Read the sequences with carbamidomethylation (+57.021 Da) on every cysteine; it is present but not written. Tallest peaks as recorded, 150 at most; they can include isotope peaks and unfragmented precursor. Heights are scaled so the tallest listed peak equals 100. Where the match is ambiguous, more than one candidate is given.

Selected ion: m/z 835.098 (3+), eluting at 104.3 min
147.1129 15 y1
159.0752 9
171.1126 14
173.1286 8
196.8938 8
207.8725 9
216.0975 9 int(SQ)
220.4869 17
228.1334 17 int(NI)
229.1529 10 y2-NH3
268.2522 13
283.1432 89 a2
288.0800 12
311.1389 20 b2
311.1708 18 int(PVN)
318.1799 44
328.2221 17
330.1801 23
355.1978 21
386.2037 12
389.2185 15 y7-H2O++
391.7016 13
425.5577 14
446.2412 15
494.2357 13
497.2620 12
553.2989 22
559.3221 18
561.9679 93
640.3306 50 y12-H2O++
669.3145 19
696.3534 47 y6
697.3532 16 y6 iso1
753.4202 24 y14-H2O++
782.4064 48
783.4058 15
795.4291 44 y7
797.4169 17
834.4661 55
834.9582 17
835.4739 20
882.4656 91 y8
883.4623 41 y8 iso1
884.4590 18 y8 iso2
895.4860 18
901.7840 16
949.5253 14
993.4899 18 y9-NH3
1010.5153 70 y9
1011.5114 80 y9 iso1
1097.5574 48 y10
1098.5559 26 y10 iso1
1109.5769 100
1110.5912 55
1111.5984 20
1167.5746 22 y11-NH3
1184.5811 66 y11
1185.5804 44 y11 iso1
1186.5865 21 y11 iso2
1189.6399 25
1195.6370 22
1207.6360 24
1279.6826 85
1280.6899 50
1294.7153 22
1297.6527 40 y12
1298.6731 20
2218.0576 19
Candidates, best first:
1. YFPSSSPVNILLSSQSVSDTFVK selected as M+1	90%
Molecular formula: C114H176N26O37 | Source protein: Probable helicase senataxin (SETX, Q7Z333) | Protein positions: 1681-1703 | Measured neutral mass: 2502.272 Da (M+1 peak) | Order not fixed by the main ion series: Y1-F2, P3-L11, S18-V22

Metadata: Species sampled: Homo sapiens. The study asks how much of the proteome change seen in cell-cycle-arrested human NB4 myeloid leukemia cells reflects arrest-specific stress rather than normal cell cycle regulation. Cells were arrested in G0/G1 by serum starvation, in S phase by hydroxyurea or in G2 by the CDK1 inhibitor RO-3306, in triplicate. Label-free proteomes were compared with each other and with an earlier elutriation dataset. For digestion, trypsin was used. Ion dissociation was performed by HCD.